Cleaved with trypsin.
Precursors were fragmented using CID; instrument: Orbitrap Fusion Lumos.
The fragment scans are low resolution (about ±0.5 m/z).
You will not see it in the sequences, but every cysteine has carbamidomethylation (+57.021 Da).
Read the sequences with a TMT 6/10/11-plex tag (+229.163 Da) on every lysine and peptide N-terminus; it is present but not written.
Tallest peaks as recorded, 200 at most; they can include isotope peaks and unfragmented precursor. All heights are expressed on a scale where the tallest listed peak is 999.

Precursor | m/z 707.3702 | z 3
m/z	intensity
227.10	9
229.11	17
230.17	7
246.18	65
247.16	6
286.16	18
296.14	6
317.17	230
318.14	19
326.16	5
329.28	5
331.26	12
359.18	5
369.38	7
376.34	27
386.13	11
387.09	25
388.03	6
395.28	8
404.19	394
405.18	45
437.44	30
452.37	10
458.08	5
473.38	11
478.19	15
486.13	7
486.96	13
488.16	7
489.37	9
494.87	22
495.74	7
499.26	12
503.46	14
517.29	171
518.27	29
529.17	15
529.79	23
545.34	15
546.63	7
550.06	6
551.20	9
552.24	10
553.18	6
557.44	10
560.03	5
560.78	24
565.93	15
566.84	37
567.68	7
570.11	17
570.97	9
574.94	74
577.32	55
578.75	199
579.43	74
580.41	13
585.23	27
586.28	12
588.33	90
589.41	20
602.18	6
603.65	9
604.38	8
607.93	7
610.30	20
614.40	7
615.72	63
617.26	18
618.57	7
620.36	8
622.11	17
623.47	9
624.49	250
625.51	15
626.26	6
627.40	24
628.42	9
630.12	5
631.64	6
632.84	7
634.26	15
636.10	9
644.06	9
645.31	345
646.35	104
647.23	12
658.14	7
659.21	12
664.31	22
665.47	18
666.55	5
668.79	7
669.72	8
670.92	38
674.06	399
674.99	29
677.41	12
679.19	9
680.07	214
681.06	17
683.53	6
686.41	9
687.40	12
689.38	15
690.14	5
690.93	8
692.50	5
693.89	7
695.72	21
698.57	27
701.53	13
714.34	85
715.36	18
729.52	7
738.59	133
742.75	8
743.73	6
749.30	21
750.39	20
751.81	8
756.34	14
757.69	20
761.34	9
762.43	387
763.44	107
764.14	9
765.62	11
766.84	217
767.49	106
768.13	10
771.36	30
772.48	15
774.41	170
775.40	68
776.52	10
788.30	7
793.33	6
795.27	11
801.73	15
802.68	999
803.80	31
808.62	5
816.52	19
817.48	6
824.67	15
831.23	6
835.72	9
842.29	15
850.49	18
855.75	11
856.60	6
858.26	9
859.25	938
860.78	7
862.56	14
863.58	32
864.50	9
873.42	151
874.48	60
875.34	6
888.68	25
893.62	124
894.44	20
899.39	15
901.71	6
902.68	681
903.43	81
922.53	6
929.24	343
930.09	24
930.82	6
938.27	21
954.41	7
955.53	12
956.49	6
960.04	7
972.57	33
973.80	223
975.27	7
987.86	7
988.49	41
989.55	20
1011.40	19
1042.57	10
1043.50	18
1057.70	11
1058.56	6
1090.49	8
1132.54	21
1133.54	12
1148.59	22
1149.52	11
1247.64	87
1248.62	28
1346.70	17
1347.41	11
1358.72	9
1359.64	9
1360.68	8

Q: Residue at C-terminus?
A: The residue is arginine (R).

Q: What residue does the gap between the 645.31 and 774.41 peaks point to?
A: With a residue mass of 129.04, glutamate (E) matches the gap of 129.10.

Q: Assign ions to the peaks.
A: 246.18 -> y2, 317.17 -> y3, 404.19 -> y4, 517.29 -> y5, 588.33 -> y6, 645.31 -> y7, 774.41 -> y8, 873.42 -> y9, 437.44 -> y9(2+), 972.57 -> y10, 1132.54 -> y11, 566.84 -> y11(2+), 680.07 -> y13(2+), 577.32 -> b3, 762.43 -> b5, 988.49 -> b7, 1148.59 -> b8, 1247.64 -> b9, 624.49 -> b9(2+), 674.06 -> b10(2+), 738.59 -> b11(2+), 766.84 -> b12(2+), 802.68 -> b13(2+), 859.25 -> b14(2+), 902.68 -> b15(2+), 973.80 -> b17(2+), 627.40 -> y7-H2O, 670.92 -> y13-H2O(2+), 893.62 -> b15-H2O(2+), 929.24 -> b16-H2O(2+), 405.18 -> y4 M+1, 518.27 -> y5 M+1, 589.41 -> y6 M+1, 628.42 -> y7-H2O M+1, 646.35 -> y7 M+1, 763.44 -> b5 M+1, 775.40 -> y8 M+1, 874.48 -> y9 M+1, 989.55 -> b7 M+1, 1133.54 -> y11 M+1, 1149.52 -> b8 M+1, 1248.62 -> b9 M+1

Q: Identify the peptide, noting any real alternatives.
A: TFVGQPECVVEGALSAAR, probability 99%